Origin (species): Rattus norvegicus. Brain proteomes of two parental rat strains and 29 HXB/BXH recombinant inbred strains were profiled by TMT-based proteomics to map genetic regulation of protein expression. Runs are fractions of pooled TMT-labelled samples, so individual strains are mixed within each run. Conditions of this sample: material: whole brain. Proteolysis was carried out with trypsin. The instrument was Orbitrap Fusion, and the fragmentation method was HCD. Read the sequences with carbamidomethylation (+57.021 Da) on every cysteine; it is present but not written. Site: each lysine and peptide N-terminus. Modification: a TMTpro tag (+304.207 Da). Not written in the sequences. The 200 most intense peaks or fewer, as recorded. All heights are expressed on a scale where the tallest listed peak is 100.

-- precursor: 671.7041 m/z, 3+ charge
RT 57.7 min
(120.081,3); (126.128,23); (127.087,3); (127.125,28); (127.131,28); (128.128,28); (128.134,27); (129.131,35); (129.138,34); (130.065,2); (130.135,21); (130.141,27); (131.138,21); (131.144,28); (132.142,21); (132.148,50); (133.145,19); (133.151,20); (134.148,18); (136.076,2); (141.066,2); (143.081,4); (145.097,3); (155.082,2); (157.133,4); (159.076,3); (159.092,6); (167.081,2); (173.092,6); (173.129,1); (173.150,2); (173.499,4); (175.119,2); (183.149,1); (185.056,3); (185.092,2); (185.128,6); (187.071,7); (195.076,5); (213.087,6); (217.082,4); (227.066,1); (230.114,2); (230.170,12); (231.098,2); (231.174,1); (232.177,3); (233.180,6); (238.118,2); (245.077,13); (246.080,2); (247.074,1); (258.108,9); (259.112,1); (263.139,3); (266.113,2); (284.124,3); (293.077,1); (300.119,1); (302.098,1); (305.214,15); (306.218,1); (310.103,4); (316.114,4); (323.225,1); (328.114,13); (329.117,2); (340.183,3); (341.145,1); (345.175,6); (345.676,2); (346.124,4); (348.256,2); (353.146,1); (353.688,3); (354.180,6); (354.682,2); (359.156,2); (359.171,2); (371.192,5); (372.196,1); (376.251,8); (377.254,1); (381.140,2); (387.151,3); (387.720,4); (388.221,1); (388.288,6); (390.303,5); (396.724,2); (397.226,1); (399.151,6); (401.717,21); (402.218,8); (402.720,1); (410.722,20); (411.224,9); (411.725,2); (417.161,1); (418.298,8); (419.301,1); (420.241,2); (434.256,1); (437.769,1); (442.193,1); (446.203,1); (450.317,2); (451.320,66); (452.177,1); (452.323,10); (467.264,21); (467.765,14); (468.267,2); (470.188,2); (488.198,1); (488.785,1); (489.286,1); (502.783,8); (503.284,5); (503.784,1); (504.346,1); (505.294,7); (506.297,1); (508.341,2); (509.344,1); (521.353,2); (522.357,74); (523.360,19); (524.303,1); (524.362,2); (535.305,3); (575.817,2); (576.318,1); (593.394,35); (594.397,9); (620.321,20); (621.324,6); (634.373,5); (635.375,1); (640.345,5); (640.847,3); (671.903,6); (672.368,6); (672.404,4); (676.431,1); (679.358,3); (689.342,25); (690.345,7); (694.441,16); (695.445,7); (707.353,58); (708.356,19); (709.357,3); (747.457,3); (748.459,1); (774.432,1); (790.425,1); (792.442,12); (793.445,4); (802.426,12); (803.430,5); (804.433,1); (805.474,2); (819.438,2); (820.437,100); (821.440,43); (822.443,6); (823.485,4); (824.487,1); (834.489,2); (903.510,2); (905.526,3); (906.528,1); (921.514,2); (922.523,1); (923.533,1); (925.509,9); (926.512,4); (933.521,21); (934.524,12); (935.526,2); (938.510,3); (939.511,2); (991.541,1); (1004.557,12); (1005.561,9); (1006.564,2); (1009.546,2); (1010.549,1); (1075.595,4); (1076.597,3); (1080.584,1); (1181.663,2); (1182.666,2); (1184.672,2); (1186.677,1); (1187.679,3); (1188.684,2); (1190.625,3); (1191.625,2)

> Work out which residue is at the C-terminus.
K, that is, lysine.

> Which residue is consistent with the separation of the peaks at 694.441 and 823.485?
The gap amounts to 129.044; the matching residue is glutamate (E) at residue mass 129.043.

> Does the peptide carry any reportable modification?
No reportable modification.

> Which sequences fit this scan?
AEDSLLAADETAAK - firm, 99%

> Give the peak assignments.
126.128 (reporter), 127.125 (reporter), 127.131 (reporter), 128.128 (reporter), 128.134 (reporter), 129.131 (reporter), 129.138 (reporter), 130.135 (reporter), 130.141 (reporter), 131.138 (reporter), 131.144 (reporter), 132.142 (reporter), 132.148 (reporter), 133.145 (reporter), 133.151 (reporter), 134.148 (reporter), 143.081 (int AA), 145.097 (int TA-CO), 155.082 (int TA-H2O), 157.133 (int LA-CO), 159.076 (int AD-CO), 173.092 (int TA), 185.128 (int LA), 187.071 (int AD), 213.087 (int ET-H2O), 217.082 (int ED-CO), 227.066 (int ED-H2O), 231.098 (int ET), 245.077 (int ED), 246.080 (int ED isotope), 258.108 (int AAD), 259.112 (int AAD isotope), 305.214 (cleaved tag), 306.218 (cleaved tag isotope), 316.114 (int ADE), 328.114 (int DET-H2O), 329.117 (int DET-H2O isotope), 346.124 (int DET), 348.256 (a1), 371.192 (int LAAD), 372.196 (int LAAD isotope), 376.251 (b1), 377.254 (b1 isotope), 387.151 (int AADE), 417.161 (int ADET), 451.320 (y1), 452.323 (y1 isotope), 504.346 (y2-H2O), 505.294 (b2), 506.297 (b2 isotope), 522.357 (y2), 523.360 (y2 isotope), 524.362 (y2 2nd isotope), 593.394 (y3), 594.397 (y3 isotope), 620.321 (b3), 621.324 (b3 isotope), 676.431 (y4-H2O), 679.358 (a4), 689.342 (b4-H2O), 690.345 (b4-H2O isotope), 694.441 (y4), 695.445 (y4 isotope), 707.353 (b4), 708.356 (b4 isotope), 709.357 (b4 2nd isotope), 792.442 (a5), 793.445 (a5 isotope), 802.426 (b5-H2O), 803.430 (b5-H2O isotope), 804.433 (b5-H2O 2nd isotope), 805.474 (y5-H2O), 819.438 (y13++), 820.437 (b5), 821.440 (b5 isotope), 822.443 (b5 2nd isotope), 823.485 (y5), 824.487 (y5 isotope), 905.526 (a6), 906.528 (a6 isotope), 933.521 (b6), 934.524 (b6 isotope), 935.526 (b6 2nd isotope), 938.510 (y6), 939.511 (y6 isotope), 991.541 (y7-H2O), 1004.557 (b7), 1005.561 (b7 isotope), 1006.564 (b7 2nd isotope), 1009.546 (y7), 1010.549 (y7 isotope), 1075.595 (b8), 1076.597 (b8 isotope), 1080.584 (y8), 1190.625 (b9), 1191.625 (b9 isotope)